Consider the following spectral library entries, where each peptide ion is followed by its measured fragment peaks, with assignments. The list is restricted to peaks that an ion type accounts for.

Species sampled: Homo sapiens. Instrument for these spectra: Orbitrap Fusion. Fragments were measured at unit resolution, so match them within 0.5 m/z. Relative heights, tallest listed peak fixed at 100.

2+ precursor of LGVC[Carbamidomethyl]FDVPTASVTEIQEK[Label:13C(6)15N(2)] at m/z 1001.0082
270.1 13 b3
394.2 7 y3-H2O
395.2 10 y3-NH3
412.2 8 y3 or b4-H2O
430.2 9 b4
525.3 14 y4
654.3 8 y5
692.3 13 b6
755.4 15 y6
756.4 8 y6 13C
763.3 7 a7
941.5 11 y8
1012.5 7 y9
1113.5 7 y10
1192.5 8 y11-H2O
1210.6 100 y11
1211.6 75 y11 13C
1309.6 11 y12
1310.6 9 y12 13C
1424.7 9 y13
1425.6 9 y13 13C
1572.8 8 b15-NH3
Posterior probability: 0.99

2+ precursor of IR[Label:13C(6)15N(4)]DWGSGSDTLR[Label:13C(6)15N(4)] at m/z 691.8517
185.1 100 y1
280.2 41 b2
298.2 47 y2
377.1 29 b3-H2O
395.2 34 b3
399.2 85 y3
497.2 29 y4-NH3
682.6 56 parent-H2O^2
764.4 28 b7-H2O
802.4 32 y8
984.4 82 b9
985.3 39 b9 13C
988.4 46 y9
1103.4 43 y10
Posterior probability: 0.99

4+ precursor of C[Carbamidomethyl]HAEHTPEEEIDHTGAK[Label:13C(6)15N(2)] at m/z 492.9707
185.1 43 b3^2
283.2 47 y3
298.1 97 b2
318.3 100 b5^2
369.2 58 b3
384.3 76 y4
498.2 67 b4
521.3 74 y5
546.4 52 b9^2
617.5 58 y11^2
635.3 62 b5
636.3 87 y6
749.4 43 y7
Posterior probability: 0.99

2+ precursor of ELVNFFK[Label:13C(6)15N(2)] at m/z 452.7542
102.1 22 a1
120.1 86 imm. F
137.1 88 y1-H2O
155.1 71 y1
215.1 96 a2
225.1 17 b2-H2O
243.1 12 b2
284.2 21 y2-H2O
302.2 100 y2
324.2 12 b3-H2O
449.2 46 y3
563.3 81 y4
564.3 18 y4 13C
662.4 50 y5
663.3 16 y5 13C
Posterior probability: 0.99

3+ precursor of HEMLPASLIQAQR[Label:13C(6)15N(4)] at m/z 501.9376
157.0 11 y2^2
185.1 39 y1
267.1 20 b2
295.1 10 y2-H2O
304.7 9 b5^2
313.2 12 y2
380.1 21 b3-H2O
384.3 34 y3
398.1 26 b3
483.2 14 a4
494.3 16 y4-H2O
495.2 18 y4-NH3
511.2 80 b4
512.3 100 y4
513.2 27 y4 13C
625.4 54 y5
626.3 18 y5 13C
679.3 13 b6
738.3 12 y6
748.3 26 b7-H2O
749.3 14 b7-H2O 13C
766.3 19 b7
767.3 8 b7 13C
825.4 12 y7
879.4 9 b8
992.5 9 b9
Posterior probability: 0.99